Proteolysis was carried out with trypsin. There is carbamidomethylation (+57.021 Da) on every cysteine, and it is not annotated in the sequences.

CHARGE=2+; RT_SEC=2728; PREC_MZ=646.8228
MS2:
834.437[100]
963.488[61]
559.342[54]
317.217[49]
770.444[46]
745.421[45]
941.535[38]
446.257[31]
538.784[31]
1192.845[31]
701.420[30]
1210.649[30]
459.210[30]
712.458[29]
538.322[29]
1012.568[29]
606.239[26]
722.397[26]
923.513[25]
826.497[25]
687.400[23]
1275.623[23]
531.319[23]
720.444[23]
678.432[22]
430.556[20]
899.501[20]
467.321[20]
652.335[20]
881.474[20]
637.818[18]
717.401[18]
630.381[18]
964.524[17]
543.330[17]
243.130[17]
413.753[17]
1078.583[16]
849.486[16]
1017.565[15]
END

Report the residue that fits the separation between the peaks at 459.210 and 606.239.
For a gap of 147.029, the match is methionine (M) with oxidation, with residue mass 147.035.

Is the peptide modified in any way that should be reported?
Modified: yes (oxidation on M5).

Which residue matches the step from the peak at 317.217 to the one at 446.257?
They sit 129.040 apart, and that matches glutamate (E) (residue mass 129.043).

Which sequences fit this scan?
TDLEM(ox)QIEGLK 99%

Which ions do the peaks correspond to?
y7 834.437; y8 963.488; y5 559.342; y3 317.217; y4 446.257; y9(2+) 538.784; b4 459.210; y9-64 1012.568; b5 606.239; y6 687.400; precursor-18(2+) 637.818

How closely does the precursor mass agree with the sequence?
A theoretical m/z of 646.8238 puts the error at -1.5 ppm.

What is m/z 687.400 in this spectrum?
The peak at m/z 687.400 comes from y6, that is, the last 6 residues (QIEGLK), charge 1+.